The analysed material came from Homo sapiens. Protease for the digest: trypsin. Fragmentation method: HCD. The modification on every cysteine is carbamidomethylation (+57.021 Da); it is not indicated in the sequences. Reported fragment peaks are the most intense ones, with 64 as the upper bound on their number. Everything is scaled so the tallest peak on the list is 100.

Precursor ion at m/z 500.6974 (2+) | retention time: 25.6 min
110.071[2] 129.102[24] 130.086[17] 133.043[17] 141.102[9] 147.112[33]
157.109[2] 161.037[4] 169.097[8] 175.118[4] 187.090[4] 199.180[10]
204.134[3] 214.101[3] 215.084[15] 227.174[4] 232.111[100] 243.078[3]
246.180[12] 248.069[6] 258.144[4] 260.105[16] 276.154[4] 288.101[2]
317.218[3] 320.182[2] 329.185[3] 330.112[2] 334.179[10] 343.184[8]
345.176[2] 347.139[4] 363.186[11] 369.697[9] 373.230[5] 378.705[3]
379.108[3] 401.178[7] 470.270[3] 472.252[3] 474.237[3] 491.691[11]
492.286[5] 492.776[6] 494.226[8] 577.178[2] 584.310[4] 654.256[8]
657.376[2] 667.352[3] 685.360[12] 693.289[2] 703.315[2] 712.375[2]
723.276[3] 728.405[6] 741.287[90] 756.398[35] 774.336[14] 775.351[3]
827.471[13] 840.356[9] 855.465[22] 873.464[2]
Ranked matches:
* CVSCMSEK - 99%
Monoisotopic mass: 999.3824 Da
Bond coverage: 7 of 7
Organism: Homo sapiens
Observed mass: 999.380 Da
Order taken from the database: none
Ion assignments: y1-H2O = 129.102, y1-NH3 = 130.086, a1 = 133.043, y1 = 147.112, a2 = 232.111, internal SC = 248.069, y2-H2O = 258.144, b2 = 260.105, y2 = 276.154, y3-H2O = 345.176, b3 = 347.139, y3 = 363.186, internal SCM = 379.108, parent-H2O²⁺ = 491.691, y4 = 494.226, y5 = 654.256, y6-H2O = 723.276, y6 = 741.287, y7 = 840.356